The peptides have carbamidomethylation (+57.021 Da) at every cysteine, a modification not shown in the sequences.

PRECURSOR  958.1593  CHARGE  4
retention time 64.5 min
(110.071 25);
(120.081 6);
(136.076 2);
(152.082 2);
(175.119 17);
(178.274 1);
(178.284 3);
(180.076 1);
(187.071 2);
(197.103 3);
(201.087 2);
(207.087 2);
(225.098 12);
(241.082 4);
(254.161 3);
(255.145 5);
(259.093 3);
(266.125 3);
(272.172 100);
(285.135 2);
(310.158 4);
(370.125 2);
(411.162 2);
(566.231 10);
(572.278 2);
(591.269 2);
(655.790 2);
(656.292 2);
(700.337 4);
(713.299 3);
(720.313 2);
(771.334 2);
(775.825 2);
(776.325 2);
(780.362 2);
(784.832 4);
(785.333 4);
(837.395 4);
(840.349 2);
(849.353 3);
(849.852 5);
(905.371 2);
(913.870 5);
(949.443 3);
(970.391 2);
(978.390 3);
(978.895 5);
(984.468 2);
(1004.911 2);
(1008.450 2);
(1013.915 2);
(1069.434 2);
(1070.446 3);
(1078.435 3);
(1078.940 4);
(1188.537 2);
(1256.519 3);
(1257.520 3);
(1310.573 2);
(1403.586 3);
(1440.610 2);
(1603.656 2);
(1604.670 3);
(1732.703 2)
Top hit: HSSVQGRENGEEEEEEEAEFGEEDLFHQQGDPR (0.99)
Modified residues: none
Chemical formula: C157H229N47O66
Precursor mass error: +1.9 ppm
Intensity explained: 81%
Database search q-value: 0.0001
Organism: Mus musculus
Observed mass: 3828.608 Da
What each peak is: 110.07: H immonium; 120.08: F immonium; 175.12: y(1); 187.07: internal GE; 197.10: a(2); 201.09: internal EA; 207.09: b(2)-18; 225.10: b(2); 241.08: internal EE-18; 254.16: y(2)-18; 255.15: y(2)-17; 259.09: internal EE; 266.13: internal HQ; 272.17: y(2); 285.14: internal FH; 572.28: y(5); 591.27: b(11)^2; 655.79: b(12)^2; 656.29: b(12)^2+i; 700.34: y(6); 720.31: b(13)^2; 775.83: b(14)-18^2; 776.33: b(14)-17^2; 784.83: b(14)^2; 785.33: b(14)^2+i; 837.40: y(7); 840.35: b(15)-18^2; 849.35: b(15)^2; 849.85: b(15)^2+i; 913.87: b(16)^2; 978.39: b(17)^2; 978.90: b(17)^2+i; 984.47: y(8); 1004.91: b(18)-18^2; 1013.92: b(18)^2; 1069.43: b(19)-18^2; 1078.44: b(19)^2; 1078.94: b(19)^2+i; 1310.57: b(12)

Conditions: Sample from Mus musculus. Proteins were digested with trypsin. Peptides were fragmented with HCD and the spectra were recorded on LTQ Orbitrap.